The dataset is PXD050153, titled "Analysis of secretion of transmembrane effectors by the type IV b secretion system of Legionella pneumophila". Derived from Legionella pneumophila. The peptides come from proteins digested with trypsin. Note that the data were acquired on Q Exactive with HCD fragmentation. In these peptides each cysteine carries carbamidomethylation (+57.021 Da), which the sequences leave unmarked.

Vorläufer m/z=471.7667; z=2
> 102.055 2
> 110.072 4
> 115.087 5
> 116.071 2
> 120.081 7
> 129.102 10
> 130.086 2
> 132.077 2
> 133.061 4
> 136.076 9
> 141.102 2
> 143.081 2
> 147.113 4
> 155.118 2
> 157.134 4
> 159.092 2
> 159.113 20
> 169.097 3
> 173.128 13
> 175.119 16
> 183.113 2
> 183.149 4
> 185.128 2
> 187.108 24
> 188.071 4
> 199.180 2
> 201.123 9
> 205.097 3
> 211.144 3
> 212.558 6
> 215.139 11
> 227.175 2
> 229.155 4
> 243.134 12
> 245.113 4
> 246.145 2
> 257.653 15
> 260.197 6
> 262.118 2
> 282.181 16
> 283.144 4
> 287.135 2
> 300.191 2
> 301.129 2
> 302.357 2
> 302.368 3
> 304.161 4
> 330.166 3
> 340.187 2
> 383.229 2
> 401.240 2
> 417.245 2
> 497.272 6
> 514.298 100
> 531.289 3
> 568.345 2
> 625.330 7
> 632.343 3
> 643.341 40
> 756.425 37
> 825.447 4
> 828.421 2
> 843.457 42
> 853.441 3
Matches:
  VSIEPIQ[Deamidated]R (0.99)
Modifications: deamidation on Q7
Precursor mass error: +0.7 ppm
Intensity explained: 76%
Bond coverage: 7 of 7
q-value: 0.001
Protein: Tol-Pal system protein TolQ (tolQ, A0A2S6ERX1)
Position in protein: 105-112
Protein's organism: Legionella pneumophila
Precursor neutral mass: 941.519 Da
Stretches of unproven order: none
Explained peaks:
* 175.119 = y1
* 304.161 = y2
* 417.245 = y3
* 514.298 = y4
* 257.653 = y4^2
* 643.341 = y5
* 756.425 = y6
* 843.457 = y7
* 187.108 = b2
* 300.191 = b3
* 287.135 = y2-17
* 497.272 = y4-17
* 625.330 = y5-18
* 825.447 = y7-18
* 169.097 = b2-18
* 282.181 = b3-18
* 159.113 = a2
* 173.128 = internal-SI-28
* 183.113 = internal-SI-18
* 183.149 = internal-PI-28
* 201.123 = internal-SI
* 211.144 = internal-PI
* 215.139 = internal-IE-28
* 243.134 = internal-IE
* 330.166 = internal-SIE
* 340.187 = internal-IEP
* 102.055 = immonium E